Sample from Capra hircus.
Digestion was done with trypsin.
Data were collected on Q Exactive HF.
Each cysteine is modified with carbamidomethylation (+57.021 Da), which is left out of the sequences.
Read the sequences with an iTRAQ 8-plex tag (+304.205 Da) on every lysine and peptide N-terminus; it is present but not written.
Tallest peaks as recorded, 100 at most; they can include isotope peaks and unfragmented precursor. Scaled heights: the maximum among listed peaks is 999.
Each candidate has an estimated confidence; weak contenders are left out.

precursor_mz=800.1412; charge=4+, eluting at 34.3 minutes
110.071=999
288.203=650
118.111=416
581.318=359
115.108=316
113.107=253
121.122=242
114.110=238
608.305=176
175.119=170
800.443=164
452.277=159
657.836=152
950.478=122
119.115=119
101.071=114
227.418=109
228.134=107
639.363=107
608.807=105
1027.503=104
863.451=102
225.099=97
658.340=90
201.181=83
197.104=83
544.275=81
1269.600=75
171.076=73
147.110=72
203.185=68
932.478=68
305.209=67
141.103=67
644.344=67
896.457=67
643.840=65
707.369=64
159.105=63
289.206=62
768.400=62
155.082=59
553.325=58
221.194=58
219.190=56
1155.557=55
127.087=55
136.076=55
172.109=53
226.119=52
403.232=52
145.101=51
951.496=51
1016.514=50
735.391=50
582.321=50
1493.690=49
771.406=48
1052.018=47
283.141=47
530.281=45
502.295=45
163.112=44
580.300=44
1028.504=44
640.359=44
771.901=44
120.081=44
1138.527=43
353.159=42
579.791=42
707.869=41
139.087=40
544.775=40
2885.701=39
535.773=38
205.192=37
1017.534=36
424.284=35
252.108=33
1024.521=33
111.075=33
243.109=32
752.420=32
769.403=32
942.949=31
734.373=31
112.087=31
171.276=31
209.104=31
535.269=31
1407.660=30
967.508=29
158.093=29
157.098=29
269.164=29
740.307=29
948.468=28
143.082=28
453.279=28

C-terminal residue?
Arginine, symbol R.

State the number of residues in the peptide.
25 residues long.

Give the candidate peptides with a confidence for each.
FEPGQSHAGVVQYSHNQMQEHVDLR, probability 99%

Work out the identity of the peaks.
175.12 y1 | 288.20 y2 | 403.23 y3 | 502.30 y4 | 639.36 y5 | 768.40 y6 | 896.46 y7 | 1027.50 y8 | 1155.56 y9 | 1269.60 y10 | 1493.69 y12 | 452.28 b1 | 581.32 b2 | 735.39 b4 | 863.45 b5 | 950.48 b6 | 544.28 b7^2 | 579.79 b8^2 | 608.31 b9^2 | 657.84 b10^2 | 707.37 b11^2 | 771.41 b12^2 | 158.09 y1-17 | 1138.53 y9-17 | 932.48 b6-18 | 535.27 b7-18^2 | 535.77 b7-17^2 | 424.28 a1 | 553.33 a2 | 127.09 int(PG-28) | 155.08 int(PG) | 157.10 int(GV) | 197.10 int(SH-28) | 209.10 int(HA) | 225.10 int(SH) | 228.13 int(VQ) | 243.11 int(NQ) | 252.11 int(HN) | 283.14 int(PGQ) | 353.16 int(QSH) | 101.07 Imm-Q | 110.07 Imm-H | 112.09 Imm-R-17 | 136.08 Imm-Y | 113.11 tag reporter | 114.11 tag reporter | 115.11 tag reporter | 118.11 tag reporter | 119.12 tag reporter | 121.12 tag reporter | 111.08 Imm-H iso1 | 289.21 y2 iso1 | 453.28 b1 iso1 | 544.78 b7^2 iso1 | 582.32 b2 iso1 | 608.81 b9^2 iso1 | 658.34 b10^2 iso1 | 707.87 b11^2 iso1 | 769.40 y6 iso1 | 771.90 b12^2 iso1 | 1028.50 y8 iso1

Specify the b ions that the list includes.
b1, b2, b4, b5, b6, b7, b8, b9, b10, b11 and b12.